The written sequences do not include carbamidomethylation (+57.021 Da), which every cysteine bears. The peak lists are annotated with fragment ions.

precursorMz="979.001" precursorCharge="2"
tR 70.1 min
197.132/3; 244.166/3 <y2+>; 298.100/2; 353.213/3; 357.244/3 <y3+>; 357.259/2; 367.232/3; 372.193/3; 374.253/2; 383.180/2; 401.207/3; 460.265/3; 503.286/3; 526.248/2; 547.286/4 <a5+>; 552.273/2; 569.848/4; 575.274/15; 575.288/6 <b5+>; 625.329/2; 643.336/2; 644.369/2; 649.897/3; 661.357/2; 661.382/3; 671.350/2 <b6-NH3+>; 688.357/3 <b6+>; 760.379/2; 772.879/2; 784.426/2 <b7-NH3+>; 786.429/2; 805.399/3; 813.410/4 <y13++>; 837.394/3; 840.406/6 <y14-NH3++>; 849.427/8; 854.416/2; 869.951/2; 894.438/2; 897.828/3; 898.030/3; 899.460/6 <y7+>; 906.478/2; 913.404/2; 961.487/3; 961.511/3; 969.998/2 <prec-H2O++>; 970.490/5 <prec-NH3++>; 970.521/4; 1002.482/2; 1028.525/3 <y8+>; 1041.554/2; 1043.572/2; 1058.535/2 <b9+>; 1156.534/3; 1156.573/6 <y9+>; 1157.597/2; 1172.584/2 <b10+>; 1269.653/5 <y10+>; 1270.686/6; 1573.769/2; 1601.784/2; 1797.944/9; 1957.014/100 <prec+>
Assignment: FLANEILQENYQHLPK
Conf.: fairly high
Molecular formula: C90H137N23O26; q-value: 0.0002; Protein match: Wee1-like protein kinase (WEE2, A0AAA9TMY2); Protein's organism: Bos taurus

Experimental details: Taxonomy: Bos taurus. enzyme=trypsin. Instrument | timsTOF Pro.